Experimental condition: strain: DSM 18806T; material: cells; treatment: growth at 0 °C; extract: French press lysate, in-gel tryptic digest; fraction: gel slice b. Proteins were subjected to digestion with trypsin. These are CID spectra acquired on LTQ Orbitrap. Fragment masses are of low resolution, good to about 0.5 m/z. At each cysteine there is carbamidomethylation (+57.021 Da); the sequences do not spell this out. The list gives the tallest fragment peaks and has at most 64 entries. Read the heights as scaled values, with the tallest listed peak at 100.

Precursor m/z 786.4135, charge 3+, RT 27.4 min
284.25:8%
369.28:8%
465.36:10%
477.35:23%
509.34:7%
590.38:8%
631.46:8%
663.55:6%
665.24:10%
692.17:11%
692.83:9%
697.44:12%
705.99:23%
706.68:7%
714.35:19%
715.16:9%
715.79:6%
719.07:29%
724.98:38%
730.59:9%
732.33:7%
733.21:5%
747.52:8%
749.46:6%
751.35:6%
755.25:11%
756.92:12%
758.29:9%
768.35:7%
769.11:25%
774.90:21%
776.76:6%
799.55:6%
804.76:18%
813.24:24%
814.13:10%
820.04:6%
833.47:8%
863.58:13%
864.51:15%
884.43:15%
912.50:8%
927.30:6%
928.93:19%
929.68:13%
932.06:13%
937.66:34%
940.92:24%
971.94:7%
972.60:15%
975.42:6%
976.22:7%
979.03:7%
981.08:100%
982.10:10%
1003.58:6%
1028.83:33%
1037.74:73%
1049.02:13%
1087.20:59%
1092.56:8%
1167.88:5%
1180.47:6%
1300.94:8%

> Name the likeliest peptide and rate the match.
1. AIVLSM(ox)TPAERENPELLSQSR (firm)

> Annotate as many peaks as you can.
y(4) = 477.35 | y(5) +L = 590.38 | y(8) +PEL = 929.68 | y(8)++ = 465.36 | y(11)++ +REN = 665.24 | y(14)++ +PAE = 813.24 | y(16)++ +M(ox)T = 937.66 | y(17)++ +S = 981.08 | y(18)++ +L = 1037.74 | y(18)+++ = 692.17 | y(19)++ +V = 1087.20 | y(19)+++ = 724.98 | b(3) +AIV = 284.25 | b(6) +LSM(ox) = 631.46 | b(7) +T = 732.33 | b(16)++ = 884.43 | b(17)++ +L = 940.92 | b(19)++ +SQ = 1049.02 | y(8)-NH3 = 912.50 | y(17)-H2O++ = 971.94 | b(7)-H2O = 714.35 | b(13)-H2O++ = 705.99 | b(17)-H2O++ = 932.06 | a(4) = 369.28

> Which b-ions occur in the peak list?
b3, b6, b7, b16, b17 and b19.

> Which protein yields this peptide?
Signal recognition particle protein (ffh, A0A2T5IAF9), residues 378 to 398.